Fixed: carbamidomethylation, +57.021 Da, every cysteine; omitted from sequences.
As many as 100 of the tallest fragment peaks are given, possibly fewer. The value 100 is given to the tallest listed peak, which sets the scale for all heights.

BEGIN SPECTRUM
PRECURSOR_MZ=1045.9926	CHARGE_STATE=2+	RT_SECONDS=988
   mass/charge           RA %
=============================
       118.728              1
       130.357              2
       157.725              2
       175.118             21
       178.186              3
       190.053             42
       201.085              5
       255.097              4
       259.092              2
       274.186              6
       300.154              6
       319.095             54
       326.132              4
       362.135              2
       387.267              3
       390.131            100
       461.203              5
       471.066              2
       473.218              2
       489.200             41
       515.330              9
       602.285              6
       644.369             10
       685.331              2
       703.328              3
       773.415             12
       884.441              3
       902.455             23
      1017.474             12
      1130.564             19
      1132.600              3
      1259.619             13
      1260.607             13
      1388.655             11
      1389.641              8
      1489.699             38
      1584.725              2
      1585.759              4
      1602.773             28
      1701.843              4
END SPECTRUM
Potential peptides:
#1 (ac)-M(ox)EAVLTEELDEEEQLVR, 99%
Mods: acetylation on the N-terminus and oxidation on M1; Elemental formula: C87H143N21O36S; Theoretical neutral mass: 2089.9725 Da; Explained intensity: 93%; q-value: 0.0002; Precursor neutral mass: 2089.971 Da; Order not fixed by the main ion series: none
Fragment matches: y1 = 175.118, b1 = 190.053, internal EA = 201.085, b2-CH4SO = 255.097, internal EE = 259.092, y2 = 274.186, internal EAV = 300.154, b2 = 319.095, b3-CH4SO = 326.132, a3 = 362.135, y3 = 387.267, b3 = 390.131, a4 = 461.203, b4 = 489.200, y4 = 515.330, b5 = 602.285, y5 = 644.369, b6-H2O = 685.331, b6 = 703.328, y6 = 773.415, y7-H2O = 884.441, y7 = 902.455, y8 = 1017.474, y9 = 1130.564, y10 = 1259.619, y11 = 1388.655, y12 = 1489.699, y13-NH3 = 1585.759, y13 = 1602.773, y14 = 1701.843

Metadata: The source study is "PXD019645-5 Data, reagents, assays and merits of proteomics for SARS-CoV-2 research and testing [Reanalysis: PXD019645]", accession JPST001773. Proteins were cut into peptides with trypsin. The measurements were made on Orbitrap Fusion Lumos.